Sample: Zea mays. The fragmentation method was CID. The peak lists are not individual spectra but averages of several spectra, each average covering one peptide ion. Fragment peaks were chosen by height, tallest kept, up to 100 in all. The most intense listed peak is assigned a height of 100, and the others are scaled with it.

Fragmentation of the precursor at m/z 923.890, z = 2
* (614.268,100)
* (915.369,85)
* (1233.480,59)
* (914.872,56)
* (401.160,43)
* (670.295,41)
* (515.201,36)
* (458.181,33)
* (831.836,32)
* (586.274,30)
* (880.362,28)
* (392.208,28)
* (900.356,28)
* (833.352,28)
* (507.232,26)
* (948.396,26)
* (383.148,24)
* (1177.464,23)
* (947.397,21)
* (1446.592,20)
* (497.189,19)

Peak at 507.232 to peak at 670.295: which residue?
Between the peaks lies a gap of 163.063, matching tyrosine (Y), for which the residue mass is 163.063.

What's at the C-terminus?
Lysine, written K.

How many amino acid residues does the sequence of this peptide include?
18 residues.

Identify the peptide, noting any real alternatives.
{"SPSEGGVGNDNYYDSASK": "99%"}

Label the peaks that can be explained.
{"b4-H2O": 383.148, "y4": 392.208, "b4": 401.160, "b5": 458.181, "b6-H2O": 497.189, "y5": 507.232, "b6": 515.201, "a7": 586.274, "b7": 614.268, "y6": 670.295, "y16 2+": 831.836, "y7": 833.352, "y17 2+": 880.362, "b10": 900.356, "p-H2O 2+": 914.872, "p-NH3 2+": 915.369, "y8": 947.397, "b12": 1177.464, "y11": 1233.480, "y14": 1446.592}

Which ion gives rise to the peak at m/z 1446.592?
The ion y14 accounts for m/z 1446.592: the last 14 residues (GGVGNDNYYDSASK), charge 1+.